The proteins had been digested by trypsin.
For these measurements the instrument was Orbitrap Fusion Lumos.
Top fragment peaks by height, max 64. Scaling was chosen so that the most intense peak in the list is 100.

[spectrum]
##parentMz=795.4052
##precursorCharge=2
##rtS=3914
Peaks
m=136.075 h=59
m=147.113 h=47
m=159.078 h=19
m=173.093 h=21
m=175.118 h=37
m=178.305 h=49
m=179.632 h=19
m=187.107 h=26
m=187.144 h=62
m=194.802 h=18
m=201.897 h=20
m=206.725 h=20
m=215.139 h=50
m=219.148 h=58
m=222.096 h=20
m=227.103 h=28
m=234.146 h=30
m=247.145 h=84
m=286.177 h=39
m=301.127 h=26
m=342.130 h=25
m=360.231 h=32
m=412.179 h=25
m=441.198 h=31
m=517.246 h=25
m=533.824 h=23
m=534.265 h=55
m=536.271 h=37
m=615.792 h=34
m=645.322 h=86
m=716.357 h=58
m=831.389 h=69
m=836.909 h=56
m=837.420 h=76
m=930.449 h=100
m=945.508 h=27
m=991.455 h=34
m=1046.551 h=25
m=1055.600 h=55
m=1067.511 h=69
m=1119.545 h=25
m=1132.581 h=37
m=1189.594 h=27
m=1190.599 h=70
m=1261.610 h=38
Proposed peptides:
1. FVIYHVDAPGQESK (prob. 99%)
Mass error: +4.6 ppm
Peaks accounted for: {"imm(Y)": 136.075, "y1": 147.113, "a2": 219.148, "y2": 234.146, "b2": 247.145, "b3": 360.231, "y10++": 534.265, "y11++": 615.792, "y6": 645.322, "y7": 716.357, "y8": 831.389, "y9": 930.449, "y10": 1067.511}